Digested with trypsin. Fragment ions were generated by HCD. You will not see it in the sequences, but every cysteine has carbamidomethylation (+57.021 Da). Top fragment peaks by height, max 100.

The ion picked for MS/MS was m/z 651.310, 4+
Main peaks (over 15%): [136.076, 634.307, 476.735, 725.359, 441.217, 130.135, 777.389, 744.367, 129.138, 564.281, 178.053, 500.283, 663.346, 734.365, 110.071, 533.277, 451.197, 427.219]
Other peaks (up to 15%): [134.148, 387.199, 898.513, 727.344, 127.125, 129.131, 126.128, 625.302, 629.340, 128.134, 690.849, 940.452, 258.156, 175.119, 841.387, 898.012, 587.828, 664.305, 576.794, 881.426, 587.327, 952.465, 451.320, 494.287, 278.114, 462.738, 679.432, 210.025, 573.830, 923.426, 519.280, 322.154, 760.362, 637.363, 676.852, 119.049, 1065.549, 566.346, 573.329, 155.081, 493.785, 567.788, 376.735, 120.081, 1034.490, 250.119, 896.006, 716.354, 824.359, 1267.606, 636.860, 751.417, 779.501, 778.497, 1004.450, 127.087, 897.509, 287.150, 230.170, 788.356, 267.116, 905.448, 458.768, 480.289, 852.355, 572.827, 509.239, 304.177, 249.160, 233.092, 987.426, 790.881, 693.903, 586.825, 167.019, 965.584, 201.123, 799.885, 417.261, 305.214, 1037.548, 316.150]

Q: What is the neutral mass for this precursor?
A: Applying (m/z − 1.00728) × 4 yields 2601.211 Da.

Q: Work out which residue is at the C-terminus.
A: The residue is arginine (R).

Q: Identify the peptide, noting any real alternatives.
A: FRIPDDHAISDLSMYNYIEM[Oxidation]R, 0.99

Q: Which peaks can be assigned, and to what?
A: 136.076: immonium Y, 634.307: b11++, 476.735: b8++, 725.359: b13-H2O++, 441.217: b7++, 777.389: y6-CH4SO, 744.367: b6, 564.281: y4, 500.283: y4-CH4SO, 663.346: y5-CH4SO, 734.365: b13++, 110.071: immonium H, 533.277: b9++, 451.197: y3, 387.199: y3-CH4SO, 727.344: y5, 625.302: b11-H2O++, 629.340: b5, 690.849: b12++, 940.452: y7-CH4SO, 258.156: y2-CH4SO, 175.119: y1, 841.387: y6, 576.794: b10++, 881.426: b7, 952.465: b8, 278.114: internal YN, 322.154: y2, 1065.549: b9, 567.788: b10-H2O++, 120.081: immonium F, 250.119: internal YN-CO, 824.359: y6-NH3, 1267.606: b11, 1004.450: y7, 287.150: b2-NH3, 304.177: b2, 790.881: b14-H2O++, 201.123: internal IS, 799.885: b14++, 417.261: b3, 1037.548: a9, 316.150: internal ISD